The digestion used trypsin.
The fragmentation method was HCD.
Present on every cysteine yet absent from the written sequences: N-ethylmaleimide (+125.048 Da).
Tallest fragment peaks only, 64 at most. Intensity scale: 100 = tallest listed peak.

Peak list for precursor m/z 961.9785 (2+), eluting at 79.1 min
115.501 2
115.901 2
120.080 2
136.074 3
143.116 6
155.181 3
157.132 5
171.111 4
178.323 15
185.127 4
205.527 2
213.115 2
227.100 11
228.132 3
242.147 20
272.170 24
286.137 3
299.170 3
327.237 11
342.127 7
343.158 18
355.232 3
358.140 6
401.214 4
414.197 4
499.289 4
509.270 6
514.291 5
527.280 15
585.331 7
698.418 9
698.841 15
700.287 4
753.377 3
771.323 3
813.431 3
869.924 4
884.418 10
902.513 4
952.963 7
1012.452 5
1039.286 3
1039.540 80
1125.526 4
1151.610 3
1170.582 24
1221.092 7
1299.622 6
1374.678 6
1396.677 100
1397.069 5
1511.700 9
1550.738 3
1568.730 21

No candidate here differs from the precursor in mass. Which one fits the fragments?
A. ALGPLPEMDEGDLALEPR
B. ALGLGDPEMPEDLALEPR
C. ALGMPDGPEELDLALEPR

B, ALGLGDPEMPEDLALEPR. b and y ion matches: 9 for A, 19 for B and 9 for C.

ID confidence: secure, 99%
Labelled peaks: 1396.677 y12; 1039.540 y9; 272.170 y2; 1170.582 y10; 1568.730 y14; 242.147 b3; 343.158 int. GLGD; 698.841 y12(2+); 527.280 b6; 227.100 int. PE; 327.237 a4; 884.418 b9; 698.418 y6; 1511.700 y13; 952.963 precursor-18(2+); 342.127 int. DPE; 585.331 y5; 1299.622 y11; 143.116 int. LG-28; 358.140 int. PEM; 509.270 b6-18; 157.132 a2; 514.291 y4; 869.924 y16(2+); 171.111 int. LG; 401.214 y3; 185.127 b2; 499.289 a6; 286.137 int. LGD; 753.377 b8; 228.132 int. GLG; 355.232 b4